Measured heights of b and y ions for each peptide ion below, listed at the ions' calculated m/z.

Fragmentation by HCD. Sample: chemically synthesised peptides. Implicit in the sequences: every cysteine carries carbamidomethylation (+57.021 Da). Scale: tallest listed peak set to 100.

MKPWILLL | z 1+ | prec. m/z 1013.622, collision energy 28
260.143 -> 9 b2
543.275 -> 8 b4
656.359 -> 36 b5
754.486 -> 76 y6
769.443 -> 54 b6
882.527 -> 100 b7

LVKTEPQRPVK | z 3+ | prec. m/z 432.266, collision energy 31
147.113 -> 11 y1
213.160 -> 12 b2
343.234 -> 3 y3
362.727 -> 24 y6++
476.782 -> 3 b8++
477.772 -> 23 y8++
499.335 -> 2 y4
541.819 -> 100 y9++
574.843 -> 3 b10++
591.354 -> 24 y10++
724.446 -> 30 y6
853.489 -> 12 y7
954.537 -> 22 y8

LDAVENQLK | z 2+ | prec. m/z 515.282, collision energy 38
147.113 -> 100 y1
229.118 -> 54 b2
260.197 -> 10 y2
300.155 -> 23 b3
388.255 -> 4 y3
502.298 -> 11 y4
631.341 -> 23 y5
642.309 -> 10 b6
730.409 -> 11 y6
801.446 -> 15 y7
883.452 -> 16 b8
916.473 -> 16 y8

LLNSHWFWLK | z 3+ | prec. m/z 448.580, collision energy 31
147.113 -> 100 y1
227.175 -> 26 b2
260.197 -> 58 y2
446.276 -> 42 y3
458.745 -> 80 y6++
502.261 -> 45 y7++
542.772 -> 6 b8++
559.283 -> 84 y8++
593.345 -> 60 y4
615.825 -> 64 y9++
779.424 -> 92 y5
898.457 -> 9 b7
916.483 -> 25 y6
1003.515 -> 22 y7
1084.536 -> 14 b8
1117.558 -> 8 y8

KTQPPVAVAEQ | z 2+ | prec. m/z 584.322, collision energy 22
147.076 -> 92 y1
230.150 -> 3 b2
276.119 -> 33 y2
347.156 -> 45 y3
358.208 -> 39 b3
361.713 -> 1 b7++
411.248 -> 15 b8++
446.225 -> 13 y4
446.766 -> 23 b9++
455.261 -> 3 b4
511.287 -> 25 b10++
517.262 -> 17 y5
651.382 -> 26 b6
713.383 -> 7 y7
722.420 -> 29 b7
810.436 -> 55 y8
821.488 -> 90 b8
892.525 -> 75 b9
938.494 -> 2 y9
1021.568 -> 100 b10

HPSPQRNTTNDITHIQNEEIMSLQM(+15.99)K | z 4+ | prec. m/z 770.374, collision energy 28
147.113 -> 19 y1
235.119 -> 100 b2
294.148 -> 25 y2
422.207 -> 14 y3
533.926 -> 48 b14+++
567.276 -> 9 b10++
571.620 -> 19 b15+++
614.306 -> 44 b16+++
622.323 -> 43 y5
624.789 -> 25 b11++
652.321 -> 23 b17+++
681.331 -> 11 b12++
695.335 -> 53 b18+++
731.855 -> 54 b13++
738.349 -> 83 b19+++
740.363 -> 37 y12++
753.363 -> 60 y6
776.044 -> 38 b20+++
800.385 -> 50 b14++
856.927 -> 16 b15++
866.447 -> 21 y7
919.781 -> 15 y23+++
948.792 -> 33 y24+++
981.143 -> 87 y25+++
995.490 -> 21 y8
1042.499 -> 24 b18++
1107.020 -> 22 b19++
1238.576 -> 18 y10
1366.634 -> 19 y11

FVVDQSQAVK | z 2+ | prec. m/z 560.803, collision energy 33
147.113 -> 9 y1
246.181 -> 4 y2
247.144 -> 54 b2
317.218 -> 9 y3
346.213 -> 2 b3
445.277 -> 7 y4
461.239 -> 1 b4
532.309 -> 15 y5
660.367 -> 21 y6
775.394 -> 56 y7
874.463 -> 100 y8
973.531 -> 8 y9